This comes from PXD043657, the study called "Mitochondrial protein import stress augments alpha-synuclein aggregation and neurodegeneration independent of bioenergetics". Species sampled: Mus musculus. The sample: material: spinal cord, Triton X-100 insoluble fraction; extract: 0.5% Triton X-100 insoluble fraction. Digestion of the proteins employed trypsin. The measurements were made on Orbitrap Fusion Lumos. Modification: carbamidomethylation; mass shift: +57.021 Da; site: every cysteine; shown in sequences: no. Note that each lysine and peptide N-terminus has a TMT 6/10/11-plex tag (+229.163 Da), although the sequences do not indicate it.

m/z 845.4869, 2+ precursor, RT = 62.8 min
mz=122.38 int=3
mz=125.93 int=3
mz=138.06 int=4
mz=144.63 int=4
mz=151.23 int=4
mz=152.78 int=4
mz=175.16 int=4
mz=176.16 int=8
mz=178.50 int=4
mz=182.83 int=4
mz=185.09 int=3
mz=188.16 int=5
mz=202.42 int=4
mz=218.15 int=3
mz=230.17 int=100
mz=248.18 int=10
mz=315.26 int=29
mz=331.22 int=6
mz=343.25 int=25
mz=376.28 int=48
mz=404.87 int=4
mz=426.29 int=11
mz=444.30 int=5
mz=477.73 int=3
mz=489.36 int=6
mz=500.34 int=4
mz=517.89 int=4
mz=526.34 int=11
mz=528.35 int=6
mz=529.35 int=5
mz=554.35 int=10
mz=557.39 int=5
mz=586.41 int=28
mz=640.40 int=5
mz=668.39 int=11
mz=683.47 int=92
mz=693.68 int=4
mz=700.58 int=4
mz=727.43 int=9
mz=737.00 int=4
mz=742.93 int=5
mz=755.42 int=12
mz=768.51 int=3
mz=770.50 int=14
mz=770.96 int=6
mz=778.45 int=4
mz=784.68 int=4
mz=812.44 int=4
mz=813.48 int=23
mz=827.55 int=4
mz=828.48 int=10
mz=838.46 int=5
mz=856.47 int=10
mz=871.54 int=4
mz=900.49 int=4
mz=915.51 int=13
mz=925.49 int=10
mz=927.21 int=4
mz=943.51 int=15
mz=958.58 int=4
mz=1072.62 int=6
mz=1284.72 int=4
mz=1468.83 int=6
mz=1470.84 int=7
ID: LM[Oxidation]QNSTSPPLK [99%]
PTMs: oxidation on M2 | Theoretical neutral mass: 1688.9537 Da | Error: +3.3 ppm | Matched intensity: 66% | Bond coverage: 9 of 10 | Neutral mass: 1688.959 Da | Order taken from the database: M2-Q3
Explained peaks: whole tag 230.17; a1 315.26; b1 343.25; y1 376.28; b2-CH4SO 426.29; y2 489.36; b3-CH4SO 554.35; y3 586.41; b4-CH4SO 668.39; y4 683.47; b5-CH4SO 755.42; y5 770.50; p-CH4SO^2+ 813.48; b6-CH4SO 856.47; y6 871.54; b7-CH4SO 943.51; y7 958.58; y8 1072.62